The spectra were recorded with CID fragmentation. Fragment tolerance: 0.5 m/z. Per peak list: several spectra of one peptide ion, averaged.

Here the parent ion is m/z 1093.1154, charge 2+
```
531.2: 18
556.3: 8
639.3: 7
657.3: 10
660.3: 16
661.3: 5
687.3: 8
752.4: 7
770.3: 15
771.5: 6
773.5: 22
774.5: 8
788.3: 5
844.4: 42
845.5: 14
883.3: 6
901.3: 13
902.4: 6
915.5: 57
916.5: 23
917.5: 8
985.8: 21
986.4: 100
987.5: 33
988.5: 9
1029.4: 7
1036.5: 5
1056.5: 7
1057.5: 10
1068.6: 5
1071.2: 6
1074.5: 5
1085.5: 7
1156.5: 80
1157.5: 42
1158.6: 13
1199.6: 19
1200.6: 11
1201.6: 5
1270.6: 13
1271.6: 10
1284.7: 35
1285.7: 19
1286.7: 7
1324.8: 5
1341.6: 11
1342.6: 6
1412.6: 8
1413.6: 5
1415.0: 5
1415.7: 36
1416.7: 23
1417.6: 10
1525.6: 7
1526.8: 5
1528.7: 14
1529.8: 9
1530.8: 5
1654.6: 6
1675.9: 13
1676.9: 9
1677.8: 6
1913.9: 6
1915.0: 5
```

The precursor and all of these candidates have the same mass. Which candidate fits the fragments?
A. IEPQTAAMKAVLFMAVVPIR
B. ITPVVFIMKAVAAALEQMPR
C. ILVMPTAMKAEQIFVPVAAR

Best fit: B
In terms of matched b and y ions, the counts are 3 for A, 25 for B and 6 for C.

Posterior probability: 0.99
Identified fragments:
y4	531.2
b6-H2O	639.3
b6	657.3
y5	660.3
y5 M+1	661.3
b7-H2O	752.4
b7	770.3
y6	773.5
y6 M+1	774.5
y7	844.4
y7 M+1	845.5
b8-H2O	883.3
b8	901.3
b8 M+1	902.4
y8	915.5
y8 M+1	916.5
y9	986.4
y9 M+1	987.5
b9	1029.4
y19++	1036.5
y10-NH3	1068.6
y10	1085.5
y11	1156.5
y11 M+1	1157.5
b11	1199.6
b11 M+1	1200.6
b12	1270.6
b12 M+1	1271.6
y12	1284.7
y12 M+1	1285.7
b13-NH3	1324.8
b13	1341.6
b13 M+1	1342.6
b14	1412.6
b14 M+1	1413.6
y13	1415.7
y13 M+1	1416.7
y14	1528.7
y14 M+1	1529.8
y15	1675.9
y15 M+1	1676.9
b18	1913.9
b18 M+1	1915.0